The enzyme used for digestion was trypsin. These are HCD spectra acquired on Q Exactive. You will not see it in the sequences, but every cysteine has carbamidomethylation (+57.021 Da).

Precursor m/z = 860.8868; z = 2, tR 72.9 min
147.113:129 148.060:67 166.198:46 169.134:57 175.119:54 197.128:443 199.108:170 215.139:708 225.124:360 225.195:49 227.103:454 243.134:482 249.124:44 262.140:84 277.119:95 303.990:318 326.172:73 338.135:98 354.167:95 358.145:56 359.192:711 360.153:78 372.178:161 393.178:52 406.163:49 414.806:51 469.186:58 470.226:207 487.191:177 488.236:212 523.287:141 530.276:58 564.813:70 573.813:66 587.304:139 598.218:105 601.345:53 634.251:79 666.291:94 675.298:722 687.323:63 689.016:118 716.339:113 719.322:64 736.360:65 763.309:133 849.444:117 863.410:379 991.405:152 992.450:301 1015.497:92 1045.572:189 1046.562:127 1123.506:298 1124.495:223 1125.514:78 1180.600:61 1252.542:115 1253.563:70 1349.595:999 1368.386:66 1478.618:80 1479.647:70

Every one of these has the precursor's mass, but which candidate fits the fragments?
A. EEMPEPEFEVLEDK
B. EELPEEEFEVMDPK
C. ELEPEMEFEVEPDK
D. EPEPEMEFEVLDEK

C fits best.

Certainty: 0.99
Fragment ions: 147.113 -> y(1), 262.140 -> y(2), 359.192 -> y(3), 488.236 -> y(4), 587.304 -> y(5), 716.339 -> y(6), 863.410 -> y(7), 992.450 -> y(8), 1123.506 -> y(9), 1252.542 -> y(10), 1349.595 -> y(11), 675.298 -> y(11)^2, 1478.618 -> y(12), 243.134 -> b(2), 372.178 -> b(3), 470.226 -> y(4)-H2O, 666.291 -> y(11)-H2O^2, 225.124 -> b(2)-H2O, 354.167 -> b(3)-H2O, 215.139 -> a(2), 199.108 -> internal-EP-CO, 227.103 -> internal-EP, 249.124 -> internal-EF-CO, 277.119 -> internal-EF, 326.172 -> internal-VEP, 358.145 -> internal-PEM, 406.163 -> internal-EFE, 634.251 -> internal-PEMEF